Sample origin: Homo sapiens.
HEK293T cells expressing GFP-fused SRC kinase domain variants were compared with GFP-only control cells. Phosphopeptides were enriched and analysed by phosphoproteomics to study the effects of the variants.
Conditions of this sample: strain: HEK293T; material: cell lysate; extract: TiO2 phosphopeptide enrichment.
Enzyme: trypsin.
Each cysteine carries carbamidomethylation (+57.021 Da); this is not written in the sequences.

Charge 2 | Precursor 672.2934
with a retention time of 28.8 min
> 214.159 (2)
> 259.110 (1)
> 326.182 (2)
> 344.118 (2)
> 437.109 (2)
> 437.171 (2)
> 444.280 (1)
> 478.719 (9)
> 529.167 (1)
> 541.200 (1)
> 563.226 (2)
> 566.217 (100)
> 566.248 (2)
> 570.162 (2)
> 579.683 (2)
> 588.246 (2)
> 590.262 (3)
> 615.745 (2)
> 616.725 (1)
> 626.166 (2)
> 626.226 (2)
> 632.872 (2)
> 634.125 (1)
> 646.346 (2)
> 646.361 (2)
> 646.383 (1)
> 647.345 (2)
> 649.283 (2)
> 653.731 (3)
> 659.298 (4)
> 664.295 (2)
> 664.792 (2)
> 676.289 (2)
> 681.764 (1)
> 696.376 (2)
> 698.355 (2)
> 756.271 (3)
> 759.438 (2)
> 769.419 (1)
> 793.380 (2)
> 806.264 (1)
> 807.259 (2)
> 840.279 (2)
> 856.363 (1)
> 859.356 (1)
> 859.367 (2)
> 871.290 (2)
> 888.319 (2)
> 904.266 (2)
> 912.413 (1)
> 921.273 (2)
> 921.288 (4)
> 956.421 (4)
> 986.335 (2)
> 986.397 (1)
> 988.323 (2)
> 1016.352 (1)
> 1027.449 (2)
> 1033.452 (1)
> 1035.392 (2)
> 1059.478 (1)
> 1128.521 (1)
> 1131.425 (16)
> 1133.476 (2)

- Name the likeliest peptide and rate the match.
  LVPLDY[Phospho]GEDDK
Confidence in the match: very strong, 99%

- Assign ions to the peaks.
  y5+ (563.226) | y6+ (806.264) | y7+ (921.288) | y9+ (1131.425) | y9++ (566.217) | y10++ (615.745) | y7-NH3+ (904.266) | y8-H2O+ (1016.352) | LDY[Phospho]G internal (529.167) | PLDY[Phospho]G internal (626.226)